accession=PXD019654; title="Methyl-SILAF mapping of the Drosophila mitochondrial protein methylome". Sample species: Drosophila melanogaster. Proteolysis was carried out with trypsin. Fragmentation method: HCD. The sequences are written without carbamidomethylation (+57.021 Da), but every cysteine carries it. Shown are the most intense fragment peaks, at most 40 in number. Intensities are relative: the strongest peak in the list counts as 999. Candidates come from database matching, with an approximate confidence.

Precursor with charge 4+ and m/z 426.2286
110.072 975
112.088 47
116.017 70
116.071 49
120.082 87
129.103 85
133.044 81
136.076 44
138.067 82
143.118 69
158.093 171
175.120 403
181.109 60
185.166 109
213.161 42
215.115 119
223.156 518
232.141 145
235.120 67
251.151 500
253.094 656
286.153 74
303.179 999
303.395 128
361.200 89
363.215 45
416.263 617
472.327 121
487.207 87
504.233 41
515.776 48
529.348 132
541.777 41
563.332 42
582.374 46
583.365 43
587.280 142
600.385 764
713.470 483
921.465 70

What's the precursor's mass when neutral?
Applying (m/z − 1.00728) × 4 yields 1700.885 Da.

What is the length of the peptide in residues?
15 residues in total.

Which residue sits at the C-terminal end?
Arginine (R).

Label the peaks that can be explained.
y3 303.179
imm. H 110.072
b2 253.094
y4 416.263
y1 175.120
y1-NH3 158.093
y2 232.141
b10++ 587.280
y5 529.348
y2-NH3 215.115
internal LV-CO 185.166
b4 487.207
imm. C(cam) 133.044
y3-NH3 286.153
internal PH 235.120
imm. R-NH3 112.088
internal PHK 363.215
internal LV 213.161

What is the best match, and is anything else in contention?
1) HDPHKLVEGCLIAGR | confident

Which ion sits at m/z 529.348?
For m/z 529.348, the assignment is y5: the last 5 residues (LIAGR), charge 1+.

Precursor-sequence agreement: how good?
The error is +4.2 ppm relative to the theoretical m/z of 426.2268.